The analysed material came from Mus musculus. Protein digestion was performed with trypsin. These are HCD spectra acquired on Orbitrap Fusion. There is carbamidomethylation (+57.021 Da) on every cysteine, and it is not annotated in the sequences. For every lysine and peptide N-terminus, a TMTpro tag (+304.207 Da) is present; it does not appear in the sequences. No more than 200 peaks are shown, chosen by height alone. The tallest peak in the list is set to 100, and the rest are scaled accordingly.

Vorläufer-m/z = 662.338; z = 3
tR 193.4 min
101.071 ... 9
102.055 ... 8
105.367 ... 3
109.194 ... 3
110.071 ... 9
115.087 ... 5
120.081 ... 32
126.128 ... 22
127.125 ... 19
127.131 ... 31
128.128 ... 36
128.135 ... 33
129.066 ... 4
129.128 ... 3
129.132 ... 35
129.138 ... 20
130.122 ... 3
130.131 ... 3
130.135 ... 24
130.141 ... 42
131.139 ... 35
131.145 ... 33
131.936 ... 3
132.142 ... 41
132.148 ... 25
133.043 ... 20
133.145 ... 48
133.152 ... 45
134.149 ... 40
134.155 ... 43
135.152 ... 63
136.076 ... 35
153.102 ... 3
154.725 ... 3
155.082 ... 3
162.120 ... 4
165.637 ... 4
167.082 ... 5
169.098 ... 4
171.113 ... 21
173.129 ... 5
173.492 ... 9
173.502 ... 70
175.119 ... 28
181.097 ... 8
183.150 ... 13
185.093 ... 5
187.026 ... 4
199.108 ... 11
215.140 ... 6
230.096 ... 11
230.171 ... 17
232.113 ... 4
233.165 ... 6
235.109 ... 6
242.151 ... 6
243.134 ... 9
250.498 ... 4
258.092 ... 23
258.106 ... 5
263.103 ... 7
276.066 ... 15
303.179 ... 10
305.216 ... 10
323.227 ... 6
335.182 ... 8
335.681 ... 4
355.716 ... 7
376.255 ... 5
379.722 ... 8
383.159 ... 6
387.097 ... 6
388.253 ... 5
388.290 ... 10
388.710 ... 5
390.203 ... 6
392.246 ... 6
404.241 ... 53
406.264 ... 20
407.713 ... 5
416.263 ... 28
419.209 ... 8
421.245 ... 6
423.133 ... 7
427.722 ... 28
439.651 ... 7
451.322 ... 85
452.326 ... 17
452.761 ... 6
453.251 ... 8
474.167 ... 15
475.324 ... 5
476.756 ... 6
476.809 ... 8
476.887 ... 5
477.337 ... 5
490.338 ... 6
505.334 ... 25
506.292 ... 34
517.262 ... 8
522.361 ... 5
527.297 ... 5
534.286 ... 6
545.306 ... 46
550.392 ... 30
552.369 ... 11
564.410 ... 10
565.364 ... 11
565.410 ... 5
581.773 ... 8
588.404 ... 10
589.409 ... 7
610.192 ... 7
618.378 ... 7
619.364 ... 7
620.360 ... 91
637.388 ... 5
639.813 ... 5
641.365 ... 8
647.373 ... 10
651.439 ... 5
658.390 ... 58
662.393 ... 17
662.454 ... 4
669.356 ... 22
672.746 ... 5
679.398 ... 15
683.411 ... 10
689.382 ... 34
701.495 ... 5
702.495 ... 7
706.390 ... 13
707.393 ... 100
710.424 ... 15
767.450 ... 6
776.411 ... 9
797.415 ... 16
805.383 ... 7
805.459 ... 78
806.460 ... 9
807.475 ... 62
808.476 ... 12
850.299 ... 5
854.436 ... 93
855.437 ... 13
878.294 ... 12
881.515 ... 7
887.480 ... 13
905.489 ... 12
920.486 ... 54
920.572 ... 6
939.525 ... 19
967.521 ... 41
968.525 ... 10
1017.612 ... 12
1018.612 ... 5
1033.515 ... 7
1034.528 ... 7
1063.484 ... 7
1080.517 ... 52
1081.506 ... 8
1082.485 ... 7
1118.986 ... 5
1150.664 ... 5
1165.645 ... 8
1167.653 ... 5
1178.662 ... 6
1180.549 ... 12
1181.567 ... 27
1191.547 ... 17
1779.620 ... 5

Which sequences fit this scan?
{"TVDSPTCDFLELQR": "very high"}

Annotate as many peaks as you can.
* 175.119 = y1
* 303.179 = y2
* 416.263 = y3
* 545.306 = y4
* 658.390 = y5
* 805.459 = y6
* 920.486 = y7
* 1080.517 = y8
* 1181.567 = y9
* 639.813 = y10++
* 406.264 = b1
* 505.334 = b2
* 620.360 = b3
* 707.393 = b4
* 905.489 = b6
* 1180.549 = b8
* 527.297 = y4-H2O
* 641.365 = y5-NH3
* 1063.484 = y8-NH3
* 689.382 = b4-H2O
* 887.480 = b6-H2O
* 477.337 = a2
* 679.398 = a4
* 390.203 = int FLE
* 423.133 = int CDF
* 474.167 = int PTCD
* 101.071 = imm. Q
* 102.055 = imm. E
* 120.081 = imm. F
* 133.043 = imm. C(cam)
* 305.216 = whole tag
* 126.128 = reporter ion
* 127.125 = reporter ion
* 127.131 = reporter ion
* 128.128 = reporter ion
* 128.135 = reporter ion
* 129.128 = reporter ion
* 129.132 = reporter ion
* 129.138 = reporter ion
* 130.131 = reporter ion
* 130.135 = reporter ion
* 130.141 = reporter ion
* 131.139 = reporter ion
* 131.145 = reporter ion
* 132.142 = reporter ion
* 132.148 = reporter ion
* 133.145 = reporter ion
* 133.152 = reporter ion
* 134.149 = reporter ion
* 134.155 = reporter ion
* 135.152 = reporter ion
* 806.460 = y6 M+1

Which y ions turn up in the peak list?
y1, y2, y3, y4, y5, y6, y7, y8, y9 and y10.

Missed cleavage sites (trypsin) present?
Count: 0.